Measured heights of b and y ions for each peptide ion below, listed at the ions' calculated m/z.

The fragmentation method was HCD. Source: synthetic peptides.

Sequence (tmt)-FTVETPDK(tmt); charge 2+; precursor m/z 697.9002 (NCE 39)
(376.276, 100.0) (y1)
(377.239, 39.8) (b1)
(478.286, 47.3) (b2)
(491.303, 5.4) (y2)
(577.355, 26.9) (b3)
(588.355, 80.7) (y3)
(689.403, 36.5) (y4)
(706.397, 55.9) (b4)
(807.445, 29.0) (b5)
(818.446, 19.4) (y5)
(917.514, 8.6) (y6)
(1018.562, 14.0) (y7)
(1019.525, 19.4) (b7)

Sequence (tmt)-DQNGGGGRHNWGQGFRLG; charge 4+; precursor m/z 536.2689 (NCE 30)
(189.123, 4.3) (y2)
(345.197, 43.5) (b1)
(470.227, 21.7) (b11 3+)
(473.256, 73.9) (b2)
(481.245, 8.7) (y13 3+)
(486.246, 13.0) (b8 2+)
(489.234, 34.8) (b12 3+)
(492.293, 17.4) (y4)
(500.252, 8.7) (y14 3+)
(519.259, 21.7) (y15 3+)
(531.920, 21.7) (b13 3+)
(549.314, 100.0) (y5)
(554.776, 30.4) (b9 2+)
(587.299, 13.0) (b3)
(611.797, 65.2) (b10 2+)
(677.373, 43.5) (y6)
(704.837, 8.7) (b11 2+)
(721.363, 34.8) (y13 2+)
(733.348, 17.4) (b12 2+)
(734.394, 87.0) (y7)
(749.874, 43.5) (y14 2+)
(778.385, 43.5) (y15 2+)
(920.474, 4.3) (y8)

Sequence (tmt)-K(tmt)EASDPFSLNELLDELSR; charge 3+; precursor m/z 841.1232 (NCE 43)
(175.119, 13.0) (y1)
(262.151, 3.0) (y2)
(294.218, 3.0) (b1 2+)
(358.739, 10.0) (b2 2+)
(375.235, 6.0) (y3)
(394.258, 4.0) (b3 2+)
(437.774, 6.0) (b4 2+)
(495.287, 100.0) (b5 2+)
(504.278, 25.0) (y4)
(543.813, 9.0) (b6 2+)
(587.428, 3.0) (b1)
(617.348, 10.0) (b7 2+)
(619.305, 7.0) (y5)
(660.864, 7.0) (b8 2+)
(716.471, 4.0) (b2)
(717.406, 2.0) (b9 2+)
(732.389, 7.0) (y6)
(774.427, 4.0) (b10 2+)
(787.508, 2.0) (b3)
(838.948, 2.0) (b11 2+)
(845.473, 8.0) (y7)
(974.515, 5.0) (y8)
(989.567, 13.0) (b5)
(1088.558, 8.0) (y9)
(1201.642, 4.0) (y10)
(1288.674, 5.0) (y11)
(1532.796, 6.0) (y13)

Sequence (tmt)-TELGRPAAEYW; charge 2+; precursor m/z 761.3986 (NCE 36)
(205.097, 53.2) (y1)
(331.218, 24.7) (b1)
(368.160, 37.7) (y2)
(393.737, 14.3) (b5 2+)
(460.260, 70.1) (b2)
(477.782, 13.0) (b7 2+)
(513.301, 9.1) (b8 2+)
(573.345, 44.2) (b3)
(577.822, 100.0) (b9 2+)
(630.366, 44.2) (b4)
(659.354, 36.4) (b10 2+)
(736.330, 32.5) (y6)
(786.467, 15.6) (b5)
(949.453, 22.1) (y8)
(1062.537, 57.1) (y9)
(1154.637, 27.3) (b9)
(1191.579, 33.8) (y10)

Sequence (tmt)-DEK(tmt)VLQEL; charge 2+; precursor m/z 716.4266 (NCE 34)
(132.102, 6.0) (y1)
(261.145, 2.0) (y2)
(345.197, 23.0) (b1)
(389.203, 2.0) (y3)
(465.787, 57.0) (b4 2+)
(474.240, 13.0) (b2)
(522.329, 66.0) (b5 2+)
(586.358, 100.0) (b6 2+)
(650.879, 78.0) (b7 2+)
(831.498, 8.0) (b3)
(930.566, 9.0) (b4)
(958.613, 5.0) (y6)
(1043.650, 7.0) (b5)
(1087.656, 10.0) (y7)
(1171.709, 3.0) (b6)

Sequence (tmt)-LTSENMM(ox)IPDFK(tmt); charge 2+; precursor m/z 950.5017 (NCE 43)
(343.254, 63.0) (b1)
(376.276, 40.0) (y1)
(444.302, 33.0) (b2)
(523.344, 100.0) (y2)
(531.334, 19.0) (b3)
(638.371, 7.0) (y3)
(660.377, 31.0) (b4)
(735.424, 61.0) (y4)
(774.419, 60.0) (b5)
(848.508, 5.0) (y5)
(905.460, 32.0) (b6)
(1052.495, 2.0) (b7)

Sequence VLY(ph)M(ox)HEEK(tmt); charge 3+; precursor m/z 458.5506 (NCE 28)
(213.160, 11.0) (b2)
(370.646, 3.0) (b5 2+)
(376.276, 8.0) (y1)
(386.214, 11.0) (y4 2+)
(435.167, 2.0) (b6 2+)
(456.189, 1.0) (b3)
(459.731, 7.0) (y5 2+)
(505.318, 10.0) (y2)
(581.246, 100.0) (y6 2+)
(634.361, 8.0) (y3)
(637.788, 86.0) (y7 2+)
(740.284, 1.0) (b5)
(771.420, 4.0) (y4)

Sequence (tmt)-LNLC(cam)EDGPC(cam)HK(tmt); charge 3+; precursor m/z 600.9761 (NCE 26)
(257.171, 9.0) (y2 2+)
(337.186, 3.0) (y3 2+)
(343.254, 2.0) (b1)
(376.276, 15.0) (y1)
(385.713, 17.0) (y4 2+)
(414.223, 100.0) (y5 2+)
(457.297, 3.0) (b2)
(471.737, 12.0) (y6 2+)
(513.335, 17.0) (y2)
(536.258, 1.0) (y7 2+)
(570.381, 7.0) (b3)
(616.273, 2.0) (y8 2+)
(672.816, 1.0) (y9 2+)
(673.365, 6.0) (y3)
(713.326, 4.0) (b10 2+)
(729.837, 3.0) (y10 2+)
(770.418, 4.0) (y4)
(827.440, 3.0) (y5)
(859.455, 7.0) (b5)
(942.466, 2.0) (y6)
(974.481, 40.0) (b6)
(1031.503, 11.0) (b7)
(1288.586, 2.0) (b9)

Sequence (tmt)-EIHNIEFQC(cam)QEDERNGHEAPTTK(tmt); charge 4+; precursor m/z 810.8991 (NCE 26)
(338.216, 18.2) (y4 2+)
(362.203, 18.2) (b4 2+)
(418.745, 9.1) (b5 2+)
(483.266, 27.3) (b6 2+)
(556.801, 9.1) (b7 2+)
(620.830, 9.1) (b8 2+)
(675.424, 63.6) (y4)
(734.889, 9.1) (y11 2+)
(746.461, 18.2) (y5)
(789.364, 27.3) (b17 3+)
(832.378, 54.5) (b18 3+)
(856.057, 100.0) (b19 3+)
(1000.968, 9.1) (y15 2+)
(1138.532, 9.1) (y17 2+)

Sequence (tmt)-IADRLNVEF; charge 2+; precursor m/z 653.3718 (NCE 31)
(166.086, 5.0) (y1)
(295.129, 2.0) (y2)
(343.213, 8.0) (b4 2+)
(343.254, 12.0) (b1)
(399.755, 2.0) (b5 2+)
(414.291, 4.0) (b2)
(456.777, 14.0) (b6 2+)
(506.311, 14.0) (b7 2+)
(529.318, 30.0) (b3)
(570.832, 100.0) (b8 2+)
(685.419, 2.0) (b4)
(777.425, 33.0) (y6)
(892.452, 5.0) (y7)
(912.546, 4.0) (b6)
(963.489, 33.0) (y8)
(1011.615, 4.0) (b7)
(1140.657, 3.0) (b8)

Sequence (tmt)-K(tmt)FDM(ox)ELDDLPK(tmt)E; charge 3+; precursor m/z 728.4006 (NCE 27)
(294.218, 3.0) (b1 2+)
(301.689, 10.0) (y3 2+)
(358.231, 2.0) (y4 2+)
(367.752, 3.0) (b2 2+)
(425.265, 100.0) (b3 2+)
(498.783, 4.0) (b4 2+)
(505.318, 3.0) (y2)
(563.304, 19.0) (b5 2+)
(602.371, 72.0) (y3)
(619.846, 19.0) (b6 2+)
(677.360, 35.0) (b7 2+)
(715.455, 39.0) (y4)
(734.873, 76.0) (b8 2+)
(791.415, 37.0) (b9 2+)
(830.482, 17.0) (y5)
(849.523, 2.0) (b3)
(945.509, 10.0) (y6)
(1058.593, 3.0) (y7)
(1187.636, 2.0) (y8)
(1334.671, 6.0) (y9)